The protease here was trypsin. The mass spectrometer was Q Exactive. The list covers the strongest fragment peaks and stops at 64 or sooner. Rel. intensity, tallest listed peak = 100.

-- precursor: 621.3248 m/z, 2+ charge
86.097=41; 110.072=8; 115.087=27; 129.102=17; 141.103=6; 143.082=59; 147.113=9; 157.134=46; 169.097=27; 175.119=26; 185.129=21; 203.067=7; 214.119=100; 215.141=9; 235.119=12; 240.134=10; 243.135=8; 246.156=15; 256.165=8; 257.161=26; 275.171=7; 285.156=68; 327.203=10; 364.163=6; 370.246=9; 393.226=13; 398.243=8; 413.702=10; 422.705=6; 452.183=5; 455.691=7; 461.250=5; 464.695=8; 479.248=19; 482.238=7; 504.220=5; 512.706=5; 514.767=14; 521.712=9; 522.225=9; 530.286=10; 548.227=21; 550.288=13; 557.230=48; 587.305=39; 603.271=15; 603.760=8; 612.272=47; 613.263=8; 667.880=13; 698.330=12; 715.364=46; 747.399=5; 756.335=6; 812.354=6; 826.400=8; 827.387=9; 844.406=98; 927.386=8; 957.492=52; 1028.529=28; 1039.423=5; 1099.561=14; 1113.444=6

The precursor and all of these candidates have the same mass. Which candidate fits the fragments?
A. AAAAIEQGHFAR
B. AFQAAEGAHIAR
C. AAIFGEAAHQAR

A

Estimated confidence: 99%
Assigned peaks: 86.10 imm L/I, 110.07 imm H, 115.09 a2, 143.08 b2, 157.13 internal AI-28, 175.12 y1, 185.13 internal AI, 214.12 b3, 215.14 internal IE-28, 243.14 internal IE, 246.16 y2, 256.17 internal AAI, 257.16 a4, 285.16 b4, 327.20 internal AAAI, 370.25 a5, 393.23 y3, 398.24 b5, 413.70 y7-18^2, 422.71 y7^2, 479.25 y8^2, 514.77 y9^2, 530.29 y4, 550.29 y10^2, 587.31 y5, 715.36 y6, 826.40 y7-18, 827.39 y7-17, 844.41 y7, 957.49 y8, 1028.53 y9, 1099.56 y10